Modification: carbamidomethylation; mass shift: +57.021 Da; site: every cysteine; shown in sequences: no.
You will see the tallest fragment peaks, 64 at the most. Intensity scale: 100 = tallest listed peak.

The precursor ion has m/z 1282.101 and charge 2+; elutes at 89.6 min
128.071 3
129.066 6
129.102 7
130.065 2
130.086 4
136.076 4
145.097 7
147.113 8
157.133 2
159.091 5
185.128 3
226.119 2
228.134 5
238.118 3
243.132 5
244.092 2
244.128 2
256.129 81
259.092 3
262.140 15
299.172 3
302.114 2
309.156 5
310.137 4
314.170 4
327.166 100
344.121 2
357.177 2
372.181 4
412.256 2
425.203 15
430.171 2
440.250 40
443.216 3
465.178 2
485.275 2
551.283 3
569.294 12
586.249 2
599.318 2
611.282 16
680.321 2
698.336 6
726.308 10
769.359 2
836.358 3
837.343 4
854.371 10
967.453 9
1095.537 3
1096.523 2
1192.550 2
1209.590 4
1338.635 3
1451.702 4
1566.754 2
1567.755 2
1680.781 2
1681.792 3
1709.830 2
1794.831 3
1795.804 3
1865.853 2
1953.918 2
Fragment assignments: y1 at 147.11; y2 at 262.14; y3 at 425.20; y4 at 611.28; y5 at 726.31; y6 at 854.37; y7 at 967.45; y8 at 1095.54; y9 at 1209.59; y10 at 1338.64; y11 at 1451.70; y12 at 1566.75; y13 at 1680.78; y14 at 1794.83; y15 at 1865.85; b1 at 128.07; b2 at 256.13; b3 at 327.17; b4 at 440.25; b5 at 569.29; b6 at 698.34; b15 at 1709.83; y1-H2O at 129.10; y1-NH3 at 130.09; y2-H2O at 244.13; y6-H2O at 836.36; y6-NH3 at 837.34; y9-NH3 at 1192.55; b2-H2O at 238.12; b3-H2O at 309.16; b3-NH3 at 310.14; b5-H2O at 551.28; b6-H2O at 680.32; a2 at 228.13; a3 at 299.17; a4 at 412.26; internal AL-CO at 157.13; internal AL at 185.13; internal LE at 243.13; internal EN at 244.09; internal EE at 259.09; internal DW at 302.11; internal ALE at 314.17; internal NND at 344.12; internal LEN at 357.18; internal QDW at 430.17; internal ALEE at 443.22; internal DWY at 465.18; internal LENK at 485.28; immonium Y at 136.08; immonium W at 159.09; y12 M+1 at 1567.76; y13 M+1 at 1681.79
Proposed sequence: (fo)-VQALEEANNDLENKIQDWYDK 90%
Elemental formula: C111H167N29O41; Matched intensity: 93%; Cleavages seen: 20 of 20; Protein: Keratin, type I cytoskeletal 9 (KRT9, P35527); Species: Homo sapiens

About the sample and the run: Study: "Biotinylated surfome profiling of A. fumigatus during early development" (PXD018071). Organism: Aspergillus fumigatus CEA10. Recorded for this sample: strain: CEA10; extract: SDS buffer extract. Protease: trypsin. Acquisition was done on Q Exactive HF.